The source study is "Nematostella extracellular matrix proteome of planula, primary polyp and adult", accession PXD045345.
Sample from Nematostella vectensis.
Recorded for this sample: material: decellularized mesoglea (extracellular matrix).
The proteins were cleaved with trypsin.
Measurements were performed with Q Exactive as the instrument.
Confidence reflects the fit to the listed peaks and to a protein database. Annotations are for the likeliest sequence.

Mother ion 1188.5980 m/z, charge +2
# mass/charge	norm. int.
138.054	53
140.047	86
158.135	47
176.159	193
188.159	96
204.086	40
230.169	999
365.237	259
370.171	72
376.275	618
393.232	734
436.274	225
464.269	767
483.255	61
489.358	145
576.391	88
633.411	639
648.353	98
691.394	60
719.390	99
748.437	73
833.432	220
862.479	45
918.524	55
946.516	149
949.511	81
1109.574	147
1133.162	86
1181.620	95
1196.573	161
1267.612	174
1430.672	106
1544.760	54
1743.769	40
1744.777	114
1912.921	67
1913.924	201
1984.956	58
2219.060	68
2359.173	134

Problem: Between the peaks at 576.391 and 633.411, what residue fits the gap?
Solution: Measured gap 57.020 versus residue mass 57.021: a match to glycine (G).

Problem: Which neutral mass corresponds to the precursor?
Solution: It is 2375.181 Da, since (m/z − 1.00728) × 2 gives that value.

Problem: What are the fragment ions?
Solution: y1 376.275, y2 489.358, y3 576.391, y4 633.411, y5 748.437, y6 862.479, y7 949.511, y9 1196.573, y10 1267.612, y11 1430.672, y16 1912.921, b1 393.232, b2 464.269, b4 648.353, b5 719.390, b6 833.432, b7 946.516, b8 1109.574, b14 1743.769, a1 365.237, a2 436.274, a5 691.394, a7 918.524, int(PSAN) 370.171, int(PSANL) 483.255, tag ion 230.169

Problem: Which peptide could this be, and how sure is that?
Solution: [+229.1629]-YAPSANLYASC[+57.0215]SNDGSIK[+229.1629]
Confidence: 0.99